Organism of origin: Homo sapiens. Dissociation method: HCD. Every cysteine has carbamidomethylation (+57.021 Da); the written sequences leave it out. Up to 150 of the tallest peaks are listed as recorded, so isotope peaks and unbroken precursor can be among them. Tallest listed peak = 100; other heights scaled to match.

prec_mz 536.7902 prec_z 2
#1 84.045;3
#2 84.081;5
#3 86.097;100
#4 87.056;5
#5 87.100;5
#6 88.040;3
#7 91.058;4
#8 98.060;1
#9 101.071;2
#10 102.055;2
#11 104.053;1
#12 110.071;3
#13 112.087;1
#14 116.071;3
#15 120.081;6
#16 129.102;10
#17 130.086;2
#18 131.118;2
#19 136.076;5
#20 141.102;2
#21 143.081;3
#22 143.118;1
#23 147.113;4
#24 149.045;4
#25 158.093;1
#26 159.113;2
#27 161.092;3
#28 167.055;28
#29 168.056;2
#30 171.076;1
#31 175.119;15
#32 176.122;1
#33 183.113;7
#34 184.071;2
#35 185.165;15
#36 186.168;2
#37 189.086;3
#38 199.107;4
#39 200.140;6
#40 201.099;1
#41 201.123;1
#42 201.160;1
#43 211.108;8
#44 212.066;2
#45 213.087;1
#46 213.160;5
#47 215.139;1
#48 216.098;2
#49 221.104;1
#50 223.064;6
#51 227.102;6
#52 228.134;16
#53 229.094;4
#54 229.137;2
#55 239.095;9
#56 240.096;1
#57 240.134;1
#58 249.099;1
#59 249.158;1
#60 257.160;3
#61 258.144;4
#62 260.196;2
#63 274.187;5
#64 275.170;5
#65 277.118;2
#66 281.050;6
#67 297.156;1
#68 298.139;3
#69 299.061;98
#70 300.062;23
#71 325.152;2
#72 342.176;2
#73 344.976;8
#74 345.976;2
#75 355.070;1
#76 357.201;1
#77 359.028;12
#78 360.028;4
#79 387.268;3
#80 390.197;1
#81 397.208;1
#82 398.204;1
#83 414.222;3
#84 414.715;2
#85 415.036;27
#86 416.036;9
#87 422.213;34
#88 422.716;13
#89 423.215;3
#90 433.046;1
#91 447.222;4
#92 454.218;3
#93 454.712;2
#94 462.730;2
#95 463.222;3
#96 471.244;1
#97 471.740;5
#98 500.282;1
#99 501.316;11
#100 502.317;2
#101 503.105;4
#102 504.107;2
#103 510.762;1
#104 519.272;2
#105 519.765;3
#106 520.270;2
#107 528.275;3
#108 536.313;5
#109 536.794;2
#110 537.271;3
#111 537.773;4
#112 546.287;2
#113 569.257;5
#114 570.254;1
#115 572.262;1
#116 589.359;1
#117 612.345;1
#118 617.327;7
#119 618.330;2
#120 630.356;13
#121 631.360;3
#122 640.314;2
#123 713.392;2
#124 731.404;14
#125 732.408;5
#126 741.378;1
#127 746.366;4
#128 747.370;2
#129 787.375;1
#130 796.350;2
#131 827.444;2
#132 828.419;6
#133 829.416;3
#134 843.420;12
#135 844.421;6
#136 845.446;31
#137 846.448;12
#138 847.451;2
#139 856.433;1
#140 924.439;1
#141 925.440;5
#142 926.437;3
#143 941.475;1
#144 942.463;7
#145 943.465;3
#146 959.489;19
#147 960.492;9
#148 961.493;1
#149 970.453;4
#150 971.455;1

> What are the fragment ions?
- y(1) +R, 175.119
- y(2) +V, 274.187
- y(3) +L, 387.268
- y(4) +N, 501.316
- y(5) +E, 630.356
- y(6) +T, 731.404
- y(7) +N, 845.446
- y(8) +N, 959.489
- b(2) +IN, 228.134
- b(3) +N, 342.176
- b(5) +TE, 572.262
- y(1)-NH3, 158.093
- y(2)-NH3, 257.160
- y(5)-H2O, 612.345
- y(6)-H2O, 713.392
- y(6)-H2O²⁺, 357.201
- y(7)-NH3, 828.419
- y(7)-H2O²⁺, 414.222
- y(7)-NH3²⁺, 414.715
- y(8)-H2O, 941.475
- y(8)-NH3, 942.463
- y(8)-H2O²⁺, 471.244
- y(8)-NH3²⁺, 471.740
- b(2)-NH3, 211.108
- b(3)-NH3, 325.152
- a(2), 200.140
- parent-NH3²⁺, 528.275
- parent²⁺, 536.794
- imm. E-H2O, 84.045
- imm. L/I, 86.097
- imm. N, 87.056
- imm. E, 102.055
- imm. R-NH3, 112.087
- imm. L/I isotope, 87.100
- y(1) isotope, 176.122
- b(2) isotope, 229.137
- y(4) isotope, 502.317
- y(5) isotope, 631.360
- y(6) isotope, 732.408
- y(7)-NH3 isotope, 829.416
- y(7) isotope, 846.448
- y(7) 2nd isotope, 847.451
- y(8)-NH3 isotope, 943.465
- y(8) isotope, 960.492
- y(8) 2nd isotope, 961.493

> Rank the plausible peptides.
1. INNTENLVR (confident, 99%)

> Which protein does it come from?
Phosphoserine aminotransferase (PSAT1, Q9Y617), residues 53 to 61.

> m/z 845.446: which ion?
The identity of the m/z 845.446 peak is y(7): the last 7 residues (NTENLVR), charge 1+.

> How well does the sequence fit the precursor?
A theoretical m/z of 536.7909 puts the error at -1.3 ppm.